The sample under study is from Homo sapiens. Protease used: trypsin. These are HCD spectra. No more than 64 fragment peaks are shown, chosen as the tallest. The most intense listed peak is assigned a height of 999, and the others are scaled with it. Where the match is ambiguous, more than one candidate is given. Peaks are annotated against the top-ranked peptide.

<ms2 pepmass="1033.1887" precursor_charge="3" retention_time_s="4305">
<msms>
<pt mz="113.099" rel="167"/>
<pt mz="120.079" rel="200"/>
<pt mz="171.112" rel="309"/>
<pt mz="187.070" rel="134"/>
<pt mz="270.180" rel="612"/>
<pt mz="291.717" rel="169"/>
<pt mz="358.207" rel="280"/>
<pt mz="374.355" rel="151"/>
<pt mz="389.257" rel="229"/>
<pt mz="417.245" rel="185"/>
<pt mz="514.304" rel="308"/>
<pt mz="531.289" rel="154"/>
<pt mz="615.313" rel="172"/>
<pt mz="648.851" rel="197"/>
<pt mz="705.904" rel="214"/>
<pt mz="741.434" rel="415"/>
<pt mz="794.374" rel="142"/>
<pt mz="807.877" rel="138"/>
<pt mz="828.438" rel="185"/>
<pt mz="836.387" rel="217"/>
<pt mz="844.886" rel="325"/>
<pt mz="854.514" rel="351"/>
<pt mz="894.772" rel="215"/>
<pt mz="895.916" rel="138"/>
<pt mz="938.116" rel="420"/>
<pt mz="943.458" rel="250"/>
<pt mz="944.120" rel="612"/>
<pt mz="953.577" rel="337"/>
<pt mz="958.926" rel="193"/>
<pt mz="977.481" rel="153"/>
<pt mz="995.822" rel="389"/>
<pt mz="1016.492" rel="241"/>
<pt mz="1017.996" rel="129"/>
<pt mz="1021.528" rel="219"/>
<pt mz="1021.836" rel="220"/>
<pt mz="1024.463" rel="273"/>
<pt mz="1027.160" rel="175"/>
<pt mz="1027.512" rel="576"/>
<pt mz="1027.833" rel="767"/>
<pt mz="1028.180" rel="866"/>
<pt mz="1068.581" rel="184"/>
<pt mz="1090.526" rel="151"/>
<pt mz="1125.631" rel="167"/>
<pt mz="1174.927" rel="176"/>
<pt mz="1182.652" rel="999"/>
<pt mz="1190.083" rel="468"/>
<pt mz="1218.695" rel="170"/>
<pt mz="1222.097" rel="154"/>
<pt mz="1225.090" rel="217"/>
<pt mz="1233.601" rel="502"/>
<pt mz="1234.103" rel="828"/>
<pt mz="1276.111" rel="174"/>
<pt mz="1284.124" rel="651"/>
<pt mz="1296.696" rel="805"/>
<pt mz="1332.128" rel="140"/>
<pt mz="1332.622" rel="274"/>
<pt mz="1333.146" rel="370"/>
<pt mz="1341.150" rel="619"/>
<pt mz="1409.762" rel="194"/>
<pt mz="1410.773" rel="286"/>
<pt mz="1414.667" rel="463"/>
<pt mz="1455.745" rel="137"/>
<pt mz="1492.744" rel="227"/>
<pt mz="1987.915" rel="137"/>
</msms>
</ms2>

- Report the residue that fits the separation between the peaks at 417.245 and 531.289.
  The gap comes to 114.044. The residue that fits is asparagine (N), residue mass 114.043.

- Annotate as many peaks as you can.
  immonium F = 120.079, b2 = 171.112, b3 = 270.180, y3 = 358.207, b4 = 417.245, y4 = 514.304, b5 = 531.289, b6-NH3 = 615.313, y12^2+ = 648.851, y6 = 741.434, b18^2+ = 844.886, y7 = 854.514, y28^3+ = 943.458, y8 = 953.577, parent-NH3^3+ = 1027.512, y10 = 1125.631, y11 = 1182.652, y24^2+ = 1190.083, y25-NH3^2+ = 1225.090, y25^2+ = 1233.601, y25^2+ M+1 = 1234.103, y26^2+ = 1284.124, y12 = 1296.696, y27-H2O^2+ = 1332.128, y27-NH3^2+ = 1332.622, y27^2+ = 1341.150, y13 = 1409.762, y13 M+1 = 1410.773, y28^2+ = 1414.667

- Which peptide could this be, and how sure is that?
  * IGVFNTSGGSHSGQNSGTLNGGDVINLRPNK, 0.99